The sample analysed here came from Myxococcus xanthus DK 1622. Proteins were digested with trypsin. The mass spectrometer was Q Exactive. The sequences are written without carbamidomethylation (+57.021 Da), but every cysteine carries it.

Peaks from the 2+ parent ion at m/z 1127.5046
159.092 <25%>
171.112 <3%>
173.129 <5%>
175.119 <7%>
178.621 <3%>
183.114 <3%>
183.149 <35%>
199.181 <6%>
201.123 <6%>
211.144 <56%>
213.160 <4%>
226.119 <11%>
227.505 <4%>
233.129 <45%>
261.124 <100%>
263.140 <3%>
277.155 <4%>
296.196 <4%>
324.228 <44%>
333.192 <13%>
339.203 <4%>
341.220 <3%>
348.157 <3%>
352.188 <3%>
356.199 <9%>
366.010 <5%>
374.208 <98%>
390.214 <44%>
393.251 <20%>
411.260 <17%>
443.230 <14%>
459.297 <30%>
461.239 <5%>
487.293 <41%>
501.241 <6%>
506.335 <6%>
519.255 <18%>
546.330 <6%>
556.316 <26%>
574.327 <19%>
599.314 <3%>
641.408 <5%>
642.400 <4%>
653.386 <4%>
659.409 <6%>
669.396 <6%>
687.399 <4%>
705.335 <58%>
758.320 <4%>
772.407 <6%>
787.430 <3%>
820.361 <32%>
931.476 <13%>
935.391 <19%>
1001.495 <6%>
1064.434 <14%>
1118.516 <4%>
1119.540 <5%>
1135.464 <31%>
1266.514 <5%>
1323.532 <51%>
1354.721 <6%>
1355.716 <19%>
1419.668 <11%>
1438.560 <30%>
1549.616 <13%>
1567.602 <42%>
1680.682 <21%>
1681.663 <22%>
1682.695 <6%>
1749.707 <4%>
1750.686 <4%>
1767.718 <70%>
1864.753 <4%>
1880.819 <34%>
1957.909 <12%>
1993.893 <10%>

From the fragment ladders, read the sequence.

Precursor (2+) at m/z 1127.5046: neutral mass 2252.995 Da.

Take water plus a proton (19.018) as the start and read the y series from the C-terminus:
y2 333.192: +314.174 = possibly K + W
y3 390.214: +57.022 = G
y4 519.255: +129.041 = E
y5 705.335: +186.080 = W
y6 820.361: +115.026 = D
y7 935.391: +115.030 = D
y8 1064.434: +129.043 = E
y9 1135.464: +71.030 = A
y10 1266.514: +131.050 = M
y11 1323.532: +57.018 = G
y12 1438.560: +115.028 = D
y13 1567.602: +129.042 = E
y14 1680.682: +113.080 = L/I
y15 1767.718: +87.036 = S
y16 1880.819: +113.101 = L/I
y17 1993.893: +113.074 = L/I
Spacing between the final y ion and MH+: 260.11 = possibly L/I + M(+15.99), or P + Y

b-ion series, N-terminus onward, starting at 1.007 (a proton):
b2 261.124: +260.117 = possibly L/I + M(+15.99), or P + Y
b3 374.208: +113.084 = L/I
b4 487.293: +113.085 = L/I
b5 574.327: +87.034 = S
b? 931.476: +357.149 = residues left unassigned
b? 1119.540: +188.064 = possibly G + M, or S + T

These singly charged ions give only part of the sequence: <gap 260.117>LLSLEDGMAEDDWEG<gap 314.174>. L stands for leucine or isoleucine, which have the same mass.

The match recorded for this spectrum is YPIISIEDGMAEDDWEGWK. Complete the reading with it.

- YP: calculated 260.116, observed 260.117
- WK: calculated 314.174, observed 314.174
Peptide mass: 2252.994 Da (calculated).

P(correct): 99%
Fragment ions:
  159.092 immonium W
  173.129 internal IS-28
  183.114 internal IS-18
  183.149 internal PI-28
  201.123 internal IS
  211.144 internal PI
  233.129 a2
  261.124 b2
  324.228 internal PII
  333.192 y2
  356.199 b3-18
  374.208 b3
  390.214 y3
  411.260 internal PIIS
  459.297 a4
  487.293 b4
  501.241 y4-18
  519.255 y4
  546.330 a5
  556.316 b5-18
  574.327 b5
  653.386 internal PIISIE
  669.396 b6-18
  705.335 y5
  820.361 y6
  931.476 b8
  935.391 y7
  1064.434 y8
  1119.540 b10
  1135.464 y9
  1266.514 y10
  1323.532 y11
  1438.560 y12
  1567.602 y13
  1680.682 y14
  1749.707 y15-18
  1750.686 y15-17
  1767.718 y15
  1880.819 y16
  1993.893 y17